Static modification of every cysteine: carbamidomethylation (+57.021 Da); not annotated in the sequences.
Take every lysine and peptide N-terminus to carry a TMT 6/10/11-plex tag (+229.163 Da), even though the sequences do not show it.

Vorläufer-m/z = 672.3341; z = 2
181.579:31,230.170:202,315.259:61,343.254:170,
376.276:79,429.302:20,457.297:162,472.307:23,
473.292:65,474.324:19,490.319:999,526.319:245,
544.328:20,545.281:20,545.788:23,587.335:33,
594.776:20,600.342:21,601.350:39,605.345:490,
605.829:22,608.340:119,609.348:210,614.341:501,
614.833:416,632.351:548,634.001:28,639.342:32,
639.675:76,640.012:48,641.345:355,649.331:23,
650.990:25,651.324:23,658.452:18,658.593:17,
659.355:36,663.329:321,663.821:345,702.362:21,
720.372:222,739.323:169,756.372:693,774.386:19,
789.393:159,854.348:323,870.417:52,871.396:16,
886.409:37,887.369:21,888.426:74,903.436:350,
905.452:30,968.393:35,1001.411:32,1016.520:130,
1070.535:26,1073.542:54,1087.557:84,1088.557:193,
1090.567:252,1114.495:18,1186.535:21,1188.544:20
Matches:
- LNS[+79.9663]DDNK (confidence 0.65)
- INS[+79.9663]DDNK (confidence 0.30)
Mass alone cannot separate the I and L versions.
Identified fragments (top candidate):
ion	m/z
y1 +K	376.276
y2 +N	490.319
y3 +D	605.345
y4 +D	720.372
y5 +S[+79.9663]	887.369
y6 +N	1001.411
b1 +L	343.254
b2 +N	457.297
b4 +S[+79.9663]D	739.323
b5 +D	854.348
b6 +N	968.393
y2-H2O	472.307
y2-NH3	473.292
y3-H2O	587.335
y4-H2O	702.362
y5-H3PO4	789.393
y6-H3PO4	903.436
b3-H3PO4	526.319
b4-H3PO4	641.345
b5-H3PO4	756.372
b6-H3PO4	870.417
a1	315.259
a2	429.302
parent-H2O^2+	663.329
parent-NH3^2+	663.821
tag ion	230.170

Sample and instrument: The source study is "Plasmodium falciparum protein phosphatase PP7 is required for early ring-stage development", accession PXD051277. Sample from Plasmodium falciparum 3D7. Recorded for this sample: strain: 3D7 DiCre PP7-HA:loxP; material: schizonts (saponin-lysed parasite pellet); medium: RPMI 1640 with Albumax II in human erythrocytes; extract: SMOAC phosphopeptide enrichment, basic reversed-phase fractionation; tmt channels: vehicle (DMSO) vs rapamycin-induced PP7 disruption, 5 each; fraction: fraction 4. Peptides were generated by digestion with trypsin. Spectra were acquired by CID fragmentation; the instrument was Orbitrap Eclipse.